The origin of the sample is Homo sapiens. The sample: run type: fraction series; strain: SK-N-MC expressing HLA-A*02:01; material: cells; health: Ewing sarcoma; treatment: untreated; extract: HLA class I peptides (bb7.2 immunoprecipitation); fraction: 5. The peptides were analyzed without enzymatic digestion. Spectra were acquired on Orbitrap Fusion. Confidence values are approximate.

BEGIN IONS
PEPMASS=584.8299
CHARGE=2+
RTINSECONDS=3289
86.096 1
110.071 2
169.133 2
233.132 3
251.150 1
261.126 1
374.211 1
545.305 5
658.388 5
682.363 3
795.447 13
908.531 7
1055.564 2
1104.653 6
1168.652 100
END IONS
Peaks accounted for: 1168.65: parent, 795.45: y6, 658.39: y5, 545.31: y4, 233.13: a2, 1055.56: y8, 110.07: imm. H, 86.10: imm. L/I, 374.21: b3, 261.13: b2
Peptide matches:
#1 LM[Oxidation]LHLQRLE (confidence 99%)
Modified residues: oxidation on M2 | Molecular formula: C51H89N15O14S | Calculated monoisotopic mass: 1167.6434 Da | Precursor mass error: +1.6 ppm | Share of listed intensity explained: 88% | From protein: TNFAIP3-interacting protein 1 (TNIP1, Q15025) | Protein positions: 157-165 | Species: Homo sapiens | Measured neutral mass: 1167.645 Da